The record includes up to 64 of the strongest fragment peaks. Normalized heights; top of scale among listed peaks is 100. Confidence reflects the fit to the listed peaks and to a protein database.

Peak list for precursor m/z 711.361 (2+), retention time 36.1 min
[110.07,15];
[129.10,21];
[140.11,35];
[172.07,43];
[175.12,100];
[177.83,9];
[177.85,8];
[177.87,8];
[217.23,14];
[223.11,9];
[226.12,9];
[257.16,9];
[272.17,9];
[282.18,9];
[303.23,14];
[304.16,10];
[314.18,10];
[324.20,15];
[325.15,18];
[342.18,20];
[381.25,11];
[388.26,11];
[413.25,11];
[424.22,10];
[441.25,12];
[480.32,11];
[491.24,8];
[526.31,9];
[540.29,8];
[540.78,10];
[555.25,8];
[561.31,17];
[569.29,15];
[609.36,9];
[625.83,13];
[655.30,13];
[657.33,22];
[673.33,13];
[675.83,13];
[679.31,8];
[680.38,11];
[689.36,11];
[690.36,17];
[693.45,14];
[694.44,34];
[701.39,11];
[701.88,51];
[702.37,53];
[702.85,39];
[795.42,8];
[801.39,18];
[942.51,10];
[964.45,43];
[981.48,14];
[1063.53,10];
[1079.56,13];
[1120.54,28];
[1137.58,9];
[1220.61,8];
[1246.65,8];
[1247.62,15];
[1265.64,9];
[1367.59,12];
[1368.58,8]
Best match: GNLGVYQETRER
Certainty: near certain
Other candidates: nothing close
Monoisotopic mass: 1420.7059 Da; Cleavages seen: 8 of 11; From protein: CD2 antigen cytoplasmic tail-binding protein 2 (CD2BP2, O95400); Residues: 213-224; Precursor neutral mass: 1420.707 Da
Ions assigned: y1 at 175.12, y2 at 304.16, y4 at 561.31, y5 at 690.36, y7 at 981.48, y7++ at 491.24, y8++ at 540.78, y9 at 1137.58, y9++ at 569.29, y10++ at 625.83, b2 at 172.07, b4 at 342.18, b5 at 441.25, b11 at 1247.62, y5-NH3 at 673.33, y6-NH3 at 801.39, y7-NH3 at 964.45, y8-NH3 at 1063.53, y9-NH3 at 1120.54, b4-NH3 at 325.15, b5-NH3 at 424.22, a3 at 257.16, a4 at 314.18, a5 at 413.25, parent-NH3++ at 702.85

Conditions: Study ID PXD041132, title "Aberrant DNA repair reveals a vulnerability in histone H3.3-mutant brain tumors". The sample was obtained from Homo sapiens. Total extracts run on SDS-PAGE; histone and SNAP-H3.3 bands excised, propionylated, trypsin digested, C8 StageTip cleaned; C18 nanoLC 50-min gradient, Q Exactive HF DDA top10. Enzyme: trypsin. Run on Q Exactive HF, fragmented with HCD.